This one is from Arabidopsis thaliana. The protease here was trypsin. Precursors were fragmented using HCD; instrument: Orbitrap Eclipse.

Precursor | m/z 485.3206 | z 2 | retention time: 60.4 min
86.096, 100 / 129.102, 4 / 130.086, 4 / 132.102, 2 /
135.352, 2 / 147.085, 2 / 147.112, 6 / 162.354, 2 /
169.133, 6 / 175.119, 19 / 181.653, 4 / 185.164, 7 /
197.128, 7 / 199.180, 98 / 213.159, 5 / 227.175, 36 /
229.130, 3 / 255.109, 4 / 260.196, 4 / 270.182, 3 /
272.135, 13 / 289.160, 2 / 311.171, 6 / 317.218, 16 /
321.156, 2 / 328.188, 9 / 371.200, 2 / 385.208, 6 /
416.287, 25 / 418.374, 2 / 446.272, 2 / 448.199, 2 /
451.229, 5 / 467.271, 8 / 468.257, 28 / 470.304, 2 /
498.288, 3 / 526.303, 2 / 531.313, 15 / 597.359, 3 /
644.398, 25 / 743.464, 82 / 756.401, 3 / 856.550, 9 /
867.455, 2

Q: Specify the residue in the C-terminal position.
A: Lysine, symbol K.

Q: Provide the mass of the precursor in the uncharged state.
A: 968.627 Da, found by subtracting 1.00728 from the m/z and multiplying the difference by 2.

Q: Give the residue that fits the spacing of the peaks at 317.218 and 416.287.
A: The gap amounts to 99.069; the matching residue is valine (V) at residue mass 99.068.

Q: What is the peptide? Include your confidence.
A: LIVLDVGLK, 99%

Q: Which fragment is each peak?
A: 147.112 y1, 260.196 y2, 317.218 y3, 416.287 y4, 531.313 y5, 644.398 y6, 743.464 y7, 856.550 y8, 227.175 b2, 129.102 y1-H2O, 130.086 y1-NH3, 199.180 a2, 185.164 int. IV-CO, 213.159 int. IV, 270.182 int. VGL, 328.188 int. VLD, 385.208 int. LDVG, 86.096 imm L/I

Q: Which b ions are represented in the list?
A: b2.

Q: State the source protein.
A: Thioredoxin-like protein CDSP32, chloroplastic (CDSP32, Q9SGS4), residues 209 to 217; the same sequence is also encoded elsewhere (other genes: 2).

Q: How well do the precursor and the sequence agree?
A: -0.4 ppm, based on a calculated m/z of 485.3208.